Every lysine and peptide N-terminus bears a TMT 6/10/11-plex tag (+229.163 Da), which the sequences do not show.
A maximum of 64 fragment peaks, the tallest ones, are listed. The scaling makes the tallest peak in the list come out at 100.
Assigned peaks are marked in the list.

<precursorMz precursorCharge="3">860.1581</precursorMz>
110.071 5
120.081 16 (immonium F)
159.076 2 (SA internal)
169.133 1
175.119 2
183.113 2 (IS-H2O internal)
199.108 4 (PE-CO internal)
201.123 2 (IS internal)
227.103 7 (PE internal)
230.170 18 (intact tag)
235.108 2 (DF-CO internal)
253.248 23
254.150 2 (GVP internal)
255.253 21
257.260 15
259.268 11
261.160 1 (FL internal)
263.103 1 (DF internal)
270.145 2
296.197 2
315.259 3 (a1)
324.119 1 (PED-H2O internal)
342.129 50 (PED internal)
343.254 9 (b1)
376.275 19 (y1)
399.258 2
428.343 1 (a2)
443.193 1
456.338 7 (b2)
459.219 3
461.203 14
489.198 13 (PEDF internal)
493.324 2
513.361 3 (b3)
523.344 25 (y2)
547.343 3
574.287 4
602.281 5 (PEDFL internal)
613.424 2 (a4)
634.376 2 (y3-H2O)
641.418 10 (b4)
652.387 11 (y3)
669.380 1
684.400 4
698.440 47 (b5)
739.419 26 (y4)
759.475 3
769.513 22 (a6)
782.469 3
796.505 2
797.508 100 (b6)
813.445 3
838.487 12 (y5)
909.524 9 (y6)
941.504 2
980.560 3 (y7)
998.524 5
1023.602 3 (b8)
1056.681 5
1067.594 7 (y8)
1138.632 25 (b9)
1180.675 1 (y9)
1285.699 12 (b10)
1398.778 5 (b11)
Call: LIGQGVPEDFLISAAVSEFK [0.99]
Modified residues: only the fixed ones
Molecular formula: C114[13C]8H194N24[15N]2O34
Monoisotopic mass: 2577.4460 Da
Mass error: +2.5 ppm
Bonds covered: 18 of 19
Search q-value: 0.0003
Residues the ladder does not order: P7-E8

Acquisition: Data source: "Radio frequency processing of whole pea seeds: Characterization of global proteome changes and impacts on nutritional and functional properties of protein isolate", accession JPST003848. Sample organism: Lathyrus oleraceus subsp. oleraceus. Enzyme: trypsin. MS used: Q Exactive.